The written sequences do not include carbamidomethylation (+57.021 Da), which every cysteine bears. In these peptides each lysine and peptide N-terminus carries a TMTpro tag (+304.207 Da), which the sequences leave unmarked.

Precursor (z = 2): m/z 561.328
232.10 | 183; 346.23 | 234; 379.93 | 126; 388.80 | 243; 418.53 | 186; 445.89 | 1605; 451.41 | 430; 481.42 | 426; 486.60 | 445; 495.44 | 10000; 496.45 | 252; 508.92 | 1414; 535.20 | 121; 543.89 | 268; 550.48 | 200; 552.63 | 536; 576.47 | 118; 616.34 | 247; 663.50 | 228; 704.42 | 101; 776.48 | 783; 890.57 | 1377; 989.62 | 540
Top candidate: IGTSINVN, probability 99%
Formula: C42[13C]7H85N11[15N]2O16
Calculated mass: 1120.6413 Da
Cleavages seen: 6 of 7
Protein: Predicted gene, 63526 (Gm63526, A0A9L6KDU2)
Protein's organism: Mus musculus
Peak assignments: 232.10 is y2, 346.23 is y3, 704.42 is y7, 576.47 is b3, 663.50 is b4, 776.48 is b5, 890.57 is b6, 989.62 is b7

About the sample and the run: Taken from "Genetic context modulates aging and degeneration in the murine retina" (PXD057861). Species of origin: Mus musculus. Sample details: material: retina; mixed conditions: nine mouse strains at 4, 12 and 18 months, both sexes, plus pooled carrier channel. The protein sample was treated with trypsin for digestion. How were the spectra acquired? On Orbitrap Eclipse, using CID. Fragment tolerance: 0.5 m/z.